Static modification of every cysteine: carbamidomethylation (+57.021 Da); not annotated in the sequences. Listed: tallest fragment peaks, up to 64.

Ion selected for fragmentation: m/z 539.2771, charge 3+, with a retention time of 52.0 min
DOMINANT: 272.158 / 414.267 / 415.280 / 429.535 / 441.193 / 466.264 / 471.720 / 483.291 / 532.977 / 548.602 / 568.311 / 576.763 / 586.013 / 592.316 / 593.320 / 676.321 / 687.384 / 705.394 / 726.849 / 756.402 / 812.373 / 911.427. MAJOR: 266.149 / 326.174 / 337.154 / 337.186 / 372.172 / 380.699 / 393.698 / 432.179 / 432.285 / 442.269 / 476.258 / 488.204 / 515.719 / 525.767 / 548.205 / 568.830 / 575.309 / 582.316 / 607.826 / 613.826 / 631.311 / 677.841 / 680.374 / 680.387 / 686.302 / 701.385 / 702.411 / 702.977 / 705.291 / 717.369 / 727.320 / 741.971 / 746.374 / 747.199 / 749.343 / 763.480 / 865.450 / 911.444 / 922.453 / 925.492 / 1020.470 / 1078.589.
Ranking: {"ELEPLDDVICTAIK": "strong, 90%"}
Molecular formula: C70H118N16O25S
Error: -4.9 ppm
Backbone bonds with an ion: 5 of 13
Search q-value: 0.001
Species: Candidatus Lokiarchaeum
Observed mass: 1614.809 Da
Stretches of unproven order: E1-L5, T11-K14
Ions assigned: 432.285 -> y4; 592.316 -> y5; 705.394 -> y6; 582.316 -> b5; 812.373 -> b7; 911.444 -> b8; 414.267 -> y4-H2O; 687.384 -> y6-H2O; 613.826 -> y11-H2O^2; 326.174 -> internal-PLD

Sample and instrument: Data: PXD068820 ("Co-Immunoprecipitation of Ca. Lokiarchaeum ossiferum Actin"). The sample material stems from Candidatus Lokiarchaeum ossiferum. Experimental condition: material: formaldehyde-crosslinked cell lysate; treatment: anti-Lokiactin antibody pull-down; extract: immunoprecipitation, on-bead digest. Proteins were subjected to digestion with trypsin. Spectra from timsTOF HT.